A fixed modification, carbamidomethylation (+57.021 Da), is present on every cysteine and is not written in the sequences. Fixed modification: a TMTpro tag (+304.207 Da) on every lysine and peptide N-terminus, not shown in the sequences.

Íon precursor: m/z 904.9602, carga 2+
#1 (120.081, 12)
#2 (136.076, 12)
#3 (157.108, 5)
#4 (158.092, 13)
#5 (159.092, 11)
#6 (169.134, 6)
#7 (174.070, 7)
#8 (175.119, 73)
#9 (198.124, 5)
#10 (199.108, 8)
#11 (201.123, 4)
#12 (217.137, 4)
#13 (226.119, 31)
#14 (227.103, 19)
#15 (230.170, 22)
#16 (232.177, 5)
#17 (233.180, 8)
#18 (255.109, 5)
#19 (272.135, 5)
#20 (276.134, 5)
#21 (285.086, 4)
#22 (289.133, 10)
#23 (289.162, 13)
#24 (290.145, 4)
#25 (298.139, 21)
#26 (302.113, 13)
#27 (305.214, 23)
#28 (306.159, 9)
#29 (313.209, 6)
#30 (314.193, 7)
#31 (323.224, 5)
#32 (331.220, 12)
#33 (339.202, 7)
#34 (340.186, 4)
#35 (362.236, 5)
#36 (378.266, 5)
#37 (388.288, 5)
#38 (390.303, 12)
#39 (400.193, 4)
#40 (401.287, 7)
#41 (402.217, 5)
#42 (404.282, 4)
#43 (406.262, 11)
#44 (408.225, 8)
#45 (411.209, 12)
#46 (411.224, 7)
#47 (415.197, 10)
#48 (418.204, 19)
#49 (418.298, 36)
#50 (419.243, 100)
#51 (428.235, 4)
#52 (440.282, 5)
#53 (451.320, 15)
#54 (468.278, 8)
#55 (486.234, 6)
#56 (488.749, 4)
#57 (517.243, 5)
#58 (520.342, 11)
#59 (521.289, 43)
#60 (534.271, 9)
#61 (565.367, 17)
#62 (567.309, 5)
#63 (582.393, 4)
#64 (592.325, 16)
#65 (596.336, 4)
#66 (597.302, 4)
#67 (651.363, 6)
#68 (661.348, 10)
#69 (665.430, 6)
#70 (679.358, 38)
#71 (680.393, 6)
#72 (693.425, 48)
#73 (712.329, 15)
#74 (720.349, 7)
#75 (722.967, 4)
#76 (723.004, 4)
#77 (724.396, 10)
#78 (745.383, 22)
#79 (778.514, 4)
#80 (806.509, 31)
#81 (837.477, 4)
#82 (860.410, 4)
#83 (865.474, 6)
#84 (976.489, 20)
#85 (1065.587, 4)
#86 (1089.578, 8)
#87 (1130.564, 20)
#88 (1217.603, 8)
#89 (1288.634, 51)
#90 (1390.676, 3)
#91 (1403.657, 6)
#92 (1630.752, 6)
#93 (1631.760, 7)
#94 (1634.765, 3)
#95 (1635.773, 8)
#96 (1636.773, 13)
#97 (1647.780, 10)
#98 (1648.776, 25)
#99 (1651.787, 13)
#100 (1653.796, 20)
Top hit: TDASPEALWDIMR, 0.99
Monoisotopic mass: 1807.9099 Da
Precursor mass error: -2.3 ppm
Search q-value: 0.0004
Source protein: tRNA (guanine(26)-N(2))-dimethyltransferase (Trmt1, A0A140UHW6)
Position in protein: 487-499
Neutral mass: 1807.906 Da
Peak annotations: {"y1-H2O": 157.108, "y1-NH3": 158.092, "imm(W)": 159.092, "y1": 175.119, "y2-NH3": 289.133, "int(PEA)": 298.139, "whole tag": 305.214, "y2": 306.159, "a1": 378.266, "y3-NH3": 402.217, "b1": 406.262, "int(PEAL)": 411.224, "int(LWD)": 415.197, "y3": 419.243, "int(ALWD)": 486.234, "y4-NH3": 517.243, "b2": 521.289, "y4": 534.271, "b3": 592.325, "int(PEALW)": 597.302, "a4": 651.363, "b4-H2O": 661.348, "b4": 679.358, "int(PEALWD)": 712.329, "y5": 720.349, "b7": 976.489, "b8": 1089.578, "y9": 1130.564, "y10": 1217.603, "y11": 1288.634, "b10": 1390.676, "y12": 1403.657}

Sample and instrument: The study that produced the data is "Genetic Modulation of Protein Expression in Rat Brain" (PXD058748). Species: Rattus norvegicus. Recorded for this sample: material: whole brain. Digestion of the proteins employed trypsin. Measured on Orbitrap Fusion (HCD).